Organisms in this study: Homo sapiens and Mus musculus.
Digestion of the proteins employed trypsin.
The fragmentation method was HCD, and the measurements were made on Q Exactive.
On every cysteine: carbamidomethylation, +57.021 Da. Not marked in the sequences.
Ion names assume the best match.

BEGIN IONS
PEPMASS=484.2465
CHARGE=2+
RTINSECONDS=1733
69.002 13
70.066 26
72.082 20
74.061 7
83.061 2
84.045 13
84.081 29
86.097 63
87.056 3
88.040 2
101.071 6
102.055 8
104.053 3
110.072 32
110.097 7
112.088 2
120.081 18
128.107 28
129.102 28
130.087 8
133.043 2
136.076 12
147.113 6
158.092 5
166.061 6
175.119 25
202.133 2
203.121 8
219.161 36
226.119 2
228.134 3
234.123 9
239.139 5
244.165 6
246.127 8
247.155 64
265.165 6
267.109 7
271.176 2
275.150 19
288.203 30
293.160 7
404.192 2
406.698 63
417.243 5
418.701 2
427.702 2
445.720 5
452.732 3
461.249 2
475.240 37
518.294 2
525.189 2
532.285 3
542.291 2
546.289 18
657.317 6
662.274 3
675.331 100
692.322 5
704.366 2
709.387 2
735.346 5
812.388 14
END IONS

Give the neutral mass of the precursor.
The expression (m/z − 1.00728) × 2 evaluates to 966.478 Da.

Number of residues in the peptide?
8 residues.

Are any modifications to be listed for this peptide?
Yes. Modification(s): acetylation on the N-terminus.

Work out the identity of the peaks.
147.113: y1
417.243: y4
546.289: y5
675.331: y6
812.388: y7
406.698: y7^2+
293.160: b2
129.102: y1-H2O
130.087: y1-NH3
657.317: y6-H2O
275.150: b2-H2O
404.192: b3-H2O
128.107: a1
265.165: a2
475.240: prec-H2O^2+
267.109: int. HE
84.045: immonium E-H2O
84.081: immonium K-NH3
86.097: immonium L/I
101.071: immonium Q
102.055: immonium E
110.072: immonium H

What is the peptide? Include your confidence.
{"[+42.0106]-LHEEAAQK": 0.99}

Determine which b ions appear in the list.
b2.

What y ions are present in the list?
y1, y4, y5, y6 and y7.

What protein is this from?
Zinc finger protein 578 (ZNF578, Q96N58, Homo sapiens), residues 2 to 9.